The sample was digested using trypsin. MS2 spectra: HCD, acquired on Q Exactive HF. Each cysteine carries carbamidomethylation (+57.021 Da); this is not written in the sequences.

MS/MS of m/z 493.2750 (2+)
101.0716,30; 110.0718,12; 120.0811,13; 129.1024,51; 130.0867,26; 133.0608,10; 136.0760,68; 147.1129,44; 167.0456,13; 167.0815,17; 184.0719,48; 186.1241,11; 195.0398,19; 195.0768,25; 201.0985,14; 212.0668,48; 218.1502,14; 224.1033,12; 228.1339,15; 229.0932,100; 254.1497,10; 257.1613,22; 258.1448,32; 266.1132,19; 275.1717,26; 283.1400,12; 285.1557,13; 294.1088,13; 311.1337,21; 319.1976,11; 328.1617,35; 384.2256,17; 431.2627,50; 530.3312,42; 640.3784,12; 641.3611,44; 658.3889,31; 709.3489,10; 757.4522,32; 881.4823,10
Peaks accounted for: 101.0716 Imm-Q, 129.1024 y1-H2O, 130.0867 y1-NH3, 147.1129 y1, 201.0985 a2, 212.0668 b2-NH3, 228.1339 int VQ, 229.0932 b2, 257.1613 y2-H2O, 258.1448 y2-NH3, 275.1717 y2, 285.1557 int QVG, 311.1337 b3-NH3, 328.1617 b3, 384.2256 int VQVG, 431.2627 y4, 530.3312 y5, 641.3611 y6-NH3, 658.3889 y6, 757.4522 y7
Putative IDs:
1. NNVQVGVQK (firm, 99%)
Mods: none | Elemental formula: C41H72N14O14 | Calculated mass: 984.5352 Da | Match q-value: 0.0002 | Stretches of unproven order: G6-V7